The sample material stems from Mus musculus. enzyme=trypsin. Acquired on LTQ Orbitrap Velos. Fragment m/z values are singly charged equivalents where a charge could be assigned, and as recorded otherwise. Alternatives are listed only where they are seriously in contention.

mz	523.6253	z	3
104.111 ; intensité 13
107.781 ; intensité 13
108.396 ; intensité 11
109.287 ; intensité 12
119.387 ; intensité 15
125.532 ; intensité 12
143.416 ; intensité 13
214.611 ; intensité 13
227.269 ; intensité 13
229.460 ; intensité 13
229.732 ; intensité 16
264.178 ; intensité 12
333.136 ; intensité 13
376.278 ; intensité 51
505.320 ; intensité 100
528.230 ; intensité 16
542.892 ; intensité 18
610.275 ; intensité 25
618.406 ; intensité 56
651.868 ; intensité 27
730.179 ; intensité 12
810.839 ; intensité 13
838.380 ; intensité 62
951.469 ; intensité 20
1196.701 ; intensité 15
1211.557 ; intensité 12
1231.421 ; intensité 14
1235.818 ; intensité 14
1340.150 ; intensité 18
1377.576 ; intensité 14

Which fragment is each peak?
376.278 is y1 | 505.320 is y2 | 610.275 is b5 | 618.406 is y3 | 838.380 is b7 | 951.469 is b8

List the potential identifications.
HTQWGIDILEK[+229.1629]
Confidence: 0.99

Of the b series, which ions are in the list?
b5, b7 and b8.

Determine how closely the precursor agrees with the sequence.
Since the calculated m/z is 523.6260, the error works out to -1.3 ppm.